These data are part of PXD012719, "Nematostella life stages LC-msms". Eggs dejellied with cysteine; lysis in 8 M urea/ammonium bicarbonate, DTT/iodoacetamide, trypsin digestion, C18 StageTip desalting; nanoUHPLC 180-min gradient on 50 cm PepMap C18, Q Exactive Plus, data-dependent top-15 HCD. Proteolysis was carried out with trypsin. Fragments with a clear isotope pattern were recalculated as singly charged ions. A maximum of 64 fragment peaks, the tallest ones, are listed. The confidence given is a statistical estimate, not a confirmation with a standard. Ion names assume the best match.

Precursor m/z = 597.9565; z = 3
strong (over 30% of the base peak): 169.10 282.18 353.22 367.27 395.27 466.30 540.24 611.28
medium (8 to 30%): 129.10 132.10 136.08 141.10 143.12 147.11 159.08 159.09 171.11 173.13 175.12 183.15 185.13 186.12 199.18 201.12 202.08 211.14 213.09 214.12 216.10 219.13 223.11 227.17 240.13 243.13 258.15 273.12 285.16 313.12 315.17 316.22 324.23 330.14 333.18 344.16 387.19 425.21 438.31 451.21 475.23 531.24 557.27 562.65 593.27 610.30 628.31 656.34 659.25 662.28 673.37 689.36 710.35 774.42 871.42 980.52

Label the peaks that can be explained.
ion	m/z
y1	132.10
y2	219.13
y3	333.18
b2	159.08
b3	273.12
b4	344.16
b7	557.27
b8	628.31
b11	871.42
y2-H2O	201.12
y3-H2O	315.17
y5-NH3	531.24
y6-NH3	662.28
b7-NH3	540.24
b8-H2O	610.30
b8-NH3	611.28
b9-NH3	710.35
internal-GGV	214.12
internal-AVS-H2O	240.13
internal-AVS	258.15
internal-AGGV	285.16
internal-SQN	330.14
internal-SGLE	387.19

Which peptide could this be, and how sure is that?
ASNAGGVAVSGLEMSQNSL
Match confidence: 0.99
Not ruled out: nothing close

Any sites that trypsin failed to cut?
No site was missed.

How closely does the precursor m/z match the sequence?
By calculation the m/z is 597.9562, which means an error of +0.4 ppm.

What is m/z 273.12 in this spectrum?
Identity of m/z 273.12: b3 - the first 3 residues (ASN), charge 1+.

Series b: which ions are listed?
b2, b3, b4, b7, b8 and b11.